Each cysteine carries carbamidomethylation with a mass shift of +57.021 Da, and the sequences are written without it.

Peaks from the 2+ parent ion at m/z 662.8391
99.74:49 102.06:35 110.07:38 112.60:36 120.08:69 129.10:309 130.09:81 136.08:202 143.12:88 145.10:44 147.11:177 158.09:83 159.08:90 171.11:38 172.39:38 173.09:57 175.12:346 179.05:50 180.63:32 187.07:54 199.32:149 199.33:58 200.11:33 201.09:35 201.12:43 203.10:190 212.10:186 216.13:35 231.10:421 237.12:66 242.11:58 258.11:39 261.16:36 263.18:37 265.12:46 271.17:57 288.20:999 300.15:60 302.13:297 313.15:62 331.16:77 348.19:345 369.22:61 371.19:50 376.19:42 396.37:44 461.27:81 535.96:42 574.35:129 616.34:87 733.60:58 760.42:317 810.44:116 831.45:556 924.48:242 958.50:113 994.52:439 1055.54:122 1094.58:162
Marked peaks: y1 at 147.11, y2 at 261.16, y3 at 348.19, y4 at 461.27, y5 at 574.35, y7 at 760.42, y8 at 831.45, y9 at 994.52, b2 at 159.08, b4 at 331.16, y1-H2O at 129.10, y1-NH3 at 130.09, b3-H2O at 212.10, b4-H2O at 313.15, int(AGE) at 258.11, int(GEL) at 300.15, int(AGEL) at 371.19, imm(E) at 102.06, imm(Y) at 136.08
Top candidate: ASATYAGELISNK
Estimated confidence: confident
PTMs: none
Formula: C57H93N15O21
Share of listed intensity explained: 41%
Backbone bonds with an ion: 9 of 12
From protein: BRO1 domain-containing protein (A0A5K4F9T2)
Residues: 310-322
Precursor neutral mass: 1323.664 Da
Order taken from the database: A1-S2, A3-T4, G7-E8

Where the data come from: Derived from Schistosoma mansoni. The sample: material: esophageal fragment of adult worm; time: adult, 45 days after mouse infection. Proteins were digested with trypsin. Which instrument? Q Exactive HF.